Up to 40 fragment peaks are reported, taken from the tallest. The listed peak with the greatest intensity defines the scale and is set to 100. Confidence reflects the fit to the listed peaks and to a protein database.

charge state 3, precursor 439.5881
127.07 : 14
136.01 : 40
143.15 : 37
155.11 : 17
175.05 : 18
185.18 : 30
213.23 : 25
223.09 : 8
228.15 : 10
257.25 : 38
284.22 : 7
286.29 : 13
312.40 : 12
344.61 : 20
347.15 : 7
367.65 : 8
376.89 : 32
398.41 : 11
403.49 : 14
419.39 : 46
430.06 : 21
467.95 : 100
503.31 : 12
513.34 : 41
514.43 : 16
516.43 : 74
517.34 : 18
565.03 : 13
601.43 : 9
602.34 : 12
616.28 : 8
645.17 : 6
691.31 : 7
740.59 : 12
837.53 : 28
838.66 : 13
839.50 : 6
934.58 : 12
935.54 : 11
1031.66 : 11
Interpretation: MGPPPPGGLPIKR (99%)
Chemical formula: C60H101N17O14S; Monoisotopic mass: 1315.7435 Da; Precursor error: -0.8 ppm; Cleavages seen: 8 of 12; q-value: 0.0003; Source protein: Capping protein inhibiting regulator of actin like (Cracdl, E9Q3M9); Location: 134-146; Precursor neutral mass: 1315.742 Da; Stretches of unproven order: M1-G2, P10-K12
Assigned peaks: 175.05 -> y1; 257.25 -> y4++; 286.29 -> b3 or y2-NH3; 312.40 -> y9+++; 344.61 -> y10+++; 376.89 -> y11+++; 398.41 -> y3-H2O; 419.39 -> y8++; 467.95 -> y9++; 513.34 -> y4; 514.43 -> y4 M+1; 516.43 -> y10++; 565.03 -> y11++; 616.28 -> b7-H2O; 691.31 -> b8; 740.59 -> y7; 837.53 -> y8; 838.66 -> y8 M+1; 934.58 -> y9; 1031.66 -> y10

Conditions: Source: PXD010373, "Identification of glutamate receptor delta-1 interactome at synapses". Sample source (organism): Mus musculus. Conditions of this sample: strain: Swiss; material: brain synaptic membrane fraction; time: postnatal day 15; extract: immunoprecipitation, on-bead tryptic digest. The proteins underwent trypsin digestion. MS/MS on Orbitrap Fusion Lumos, fragmentation by HCD. Fragments were measured at unit resolution, so match them within 0.5 m/z.